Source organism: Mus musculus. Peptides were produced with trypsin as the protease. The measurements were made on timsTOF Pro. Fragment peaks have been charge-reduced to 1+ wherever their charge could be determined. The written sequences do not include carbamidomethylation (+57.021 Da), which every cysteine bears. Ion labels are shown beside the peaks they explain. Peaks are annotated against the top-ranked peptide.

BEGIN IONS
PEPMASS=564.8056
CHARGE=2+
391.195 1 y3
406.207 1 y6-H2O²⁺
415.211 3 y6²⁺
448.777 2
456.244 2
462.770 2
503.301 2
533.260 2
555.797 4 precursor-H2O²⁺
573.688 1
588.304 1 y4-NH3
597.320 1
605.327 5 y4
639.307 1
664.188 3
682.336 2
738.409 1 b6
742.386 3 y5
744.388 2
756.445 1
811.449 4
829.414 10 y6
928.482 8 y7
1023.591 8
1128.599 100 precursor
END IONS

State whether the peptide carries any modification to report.
Yes (hydroxyisobutyrylation on K6).

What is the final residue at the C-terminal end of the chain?
R = arginine.

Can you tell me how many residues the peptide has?
9 amino acid residues.

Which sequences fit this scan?
SLVSHK[+86.0368]TDR
P(correct): 0.90

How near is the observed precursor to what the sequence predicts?
The calculated m/z comes out at 564.8040, for an error of +2.8 ppm.

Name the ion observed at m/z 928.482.
m/z 928.482 = y7; the last 7 residues (VSHKTDR), charge 1+.